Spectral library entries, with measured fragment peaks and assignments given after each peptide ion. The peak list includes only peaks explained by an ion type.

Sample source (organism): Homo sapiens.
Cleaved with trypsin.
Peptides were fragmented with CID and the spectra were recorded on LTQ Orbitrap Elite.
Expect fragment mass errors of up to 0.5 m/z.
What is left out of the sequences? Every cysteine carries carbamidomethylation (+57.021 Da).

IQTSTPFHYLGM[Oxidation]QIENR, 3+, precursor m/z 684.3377
{"mz": 175.12, "int": 10.7} y1
{"mz": 432.37, "int": 8.9} y7^2+
{"mz": 570.63, "int": 15.8} y9^2+ or y14^3+
{"mz": 595.19, "int": 86.5} b10^2+
{"mz": 638.77, "int": 83.2} y10^2+
{"mz": 642.42, "int": 11.3} y5-17
{"mz": 703.52, "int": 100.0} y11-18^2+
{"mz": 712.70, "int": 24.6} y11^2+
{"mz": 811.68, "int": 8.1} y13^2+
{"mz": 863.58, "int": 21.2} y7
{"mz": 864.55, "int": 13.2} y7 iso1
{"mz": 912.56, "int": 8.4} b8
{"mz": 938.92, "int": 20.6} b16^2+
ID confidence: highly likely